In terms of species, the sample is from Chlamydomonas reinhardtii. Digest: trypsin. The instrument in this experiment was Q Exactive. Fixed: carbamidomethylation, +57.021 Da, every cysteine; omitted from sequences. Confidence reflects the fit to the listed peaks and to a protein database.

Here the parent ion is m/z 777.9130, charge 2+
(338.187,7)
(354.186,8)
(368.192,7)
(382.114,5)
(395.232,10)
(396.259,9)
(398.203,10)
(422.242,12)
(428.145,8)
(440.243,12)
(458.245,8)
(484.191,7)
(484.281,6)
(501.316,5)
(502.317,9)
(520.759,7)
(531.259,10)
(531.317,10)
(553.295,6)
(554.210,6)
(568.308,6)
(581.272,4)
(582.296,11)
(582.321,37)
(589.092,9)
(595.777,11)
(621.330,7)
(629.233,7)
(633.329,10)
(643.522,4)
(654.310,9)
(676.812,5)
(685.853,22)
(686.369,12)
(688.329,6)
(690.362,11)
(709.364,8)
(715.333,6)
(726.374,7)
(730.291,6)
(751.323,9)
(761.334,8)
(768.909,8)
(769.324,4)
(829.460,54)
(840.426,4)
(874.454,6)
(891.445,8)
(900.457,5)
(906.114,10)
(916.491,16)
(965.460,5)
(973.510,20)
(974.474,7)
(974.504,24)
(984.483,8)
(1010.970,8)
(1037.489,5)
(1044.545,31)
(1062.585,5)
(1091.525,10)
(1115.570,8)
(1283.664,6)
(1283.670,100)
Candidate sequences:
* ALSPAAAGSGGVDAALAR (secure, 99%)
Modified residues: none
Error: -3.0 ppm
Bond coverage: 9 of 17
Organism: Chlamydomonas reinhardtii
Precursor neutral mass: 1553.811 Da
Order not shown by the fragments: A1-L2, P4-A5, V12-D13, A14-R18
Annotated peaks: internal PAAAG 368.19; b5-H2O+ 422.24; b5+ 440.24; y5-NH3+ 484.28; y5+ 501.32; b7+ 582.32; b8-H2O+ 621.33; y15-H2O++ 633.33; y16++ 685.85; b9+ 726.37; precursor-H2O++ 768.91; y9+ 829.46; b11+ 840.43; y10+ 916.49; y11+ 973.51; y12+ 1044.55; y13+ 1115.57; y15+ 1283.67